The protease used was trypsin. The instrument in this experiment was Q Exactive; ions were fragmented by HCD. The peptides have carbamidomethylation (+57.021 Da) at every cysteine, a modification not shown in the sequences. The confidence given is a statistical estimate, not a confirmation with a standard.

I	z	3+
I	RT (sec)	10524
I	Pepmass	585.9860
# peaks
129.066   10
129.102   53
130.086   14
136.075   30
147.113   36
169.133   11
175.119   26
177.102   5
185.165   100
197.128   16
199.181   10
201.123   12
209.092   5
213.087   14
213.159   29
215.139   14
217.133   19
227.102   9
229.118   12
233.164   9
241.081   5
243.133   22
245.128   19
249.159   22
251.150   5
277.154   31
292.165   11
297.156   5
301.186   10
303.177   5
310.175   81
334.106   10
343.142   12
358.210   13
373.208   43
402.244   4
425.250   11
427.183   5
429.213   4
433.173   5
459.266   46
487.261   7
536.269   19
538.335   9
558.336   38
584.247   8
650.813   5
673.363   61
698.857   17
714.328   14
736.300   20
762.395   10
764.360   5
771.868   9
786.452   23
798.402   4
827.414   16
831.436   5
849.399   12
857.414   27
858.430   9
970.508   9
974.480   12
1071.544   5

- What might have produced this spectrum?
  * ADM[Oxidation]VKPGAAIIDVGINR (confidence 99%)

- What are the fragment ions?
  673.36 [y6] | 459.27 [y4] | 558.34 [y5] | 857.41 [b9] | 175.12 [y1] | 786.45 [y7] | 334.11 [b3] | 970.51 [b10] | 297.16 [internal PGAA] | 433.17 [b4] | 402.24 [y3] | 429.21 [b9++]

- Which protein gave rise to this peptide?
  methenyltetrahydrofolate cyclohydrolase (TRIADDRAFT_50697, B3S4R1, Trichoplax adhaerens), residues 235 to 251.

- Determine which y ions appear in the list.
  y1, y3, y4, y5, y6 and y7.

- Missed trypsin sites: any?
  No site was missed.

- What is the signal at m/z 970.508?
  For m/z 970.508, the assignment is b10: the first 10 residues (ADMVKPGAAI), charge 1+.